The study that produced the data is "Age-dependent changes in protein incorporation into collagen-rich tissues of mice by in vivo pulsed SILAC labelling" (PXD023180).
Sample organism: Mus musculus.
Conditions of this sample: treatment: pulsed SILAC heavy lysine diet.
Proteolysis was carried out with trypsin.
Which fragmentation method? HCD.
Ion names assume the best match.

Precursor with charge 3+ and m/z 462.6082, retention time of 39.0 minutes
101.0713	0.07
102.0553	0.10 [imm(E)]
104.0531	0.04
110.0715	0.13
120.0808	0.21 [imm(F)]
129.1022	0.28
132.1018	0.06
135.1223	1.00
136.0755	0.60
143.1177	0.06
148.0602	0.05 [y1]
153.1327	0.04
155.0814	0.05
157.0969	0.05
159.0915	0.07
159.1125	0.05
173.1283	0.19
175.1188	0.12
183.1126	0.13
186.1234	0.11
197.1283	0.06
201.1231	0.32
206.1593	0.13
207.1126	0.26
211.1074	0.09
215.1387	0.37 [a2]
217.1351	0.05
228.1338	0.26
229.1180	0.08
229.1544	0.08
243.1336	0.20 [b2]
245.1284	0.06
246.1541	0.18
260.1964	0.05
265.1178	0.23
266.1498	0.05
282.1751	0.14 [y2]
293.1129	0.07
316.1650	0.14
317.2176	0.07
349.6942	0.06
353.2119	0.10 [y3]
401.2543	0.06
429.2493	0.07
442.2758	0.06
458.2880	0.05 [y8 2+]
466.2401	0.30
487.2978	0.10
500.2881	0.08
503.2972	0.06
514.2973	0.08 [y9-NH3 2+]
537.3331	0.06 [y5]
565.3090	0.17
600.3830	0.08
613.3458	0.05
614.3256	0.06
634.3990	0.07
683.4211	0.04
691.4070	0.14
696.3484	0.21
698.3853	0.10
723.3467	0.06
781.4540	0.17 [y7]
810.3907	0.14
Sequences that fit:
1) IEVEK[+6.0201]PFAIAK[+6.0201]E (strong)
Modified residues: a heavy SILAC label on K5 and a heavy SILAC label on K11; Formula: C52[13C]12H104N14O19; Calculated mass: 1384.8005 Da; Mass error: +1.7 ppm; Intensity explained: 17%; Measured neutral mass: 1384.803 Da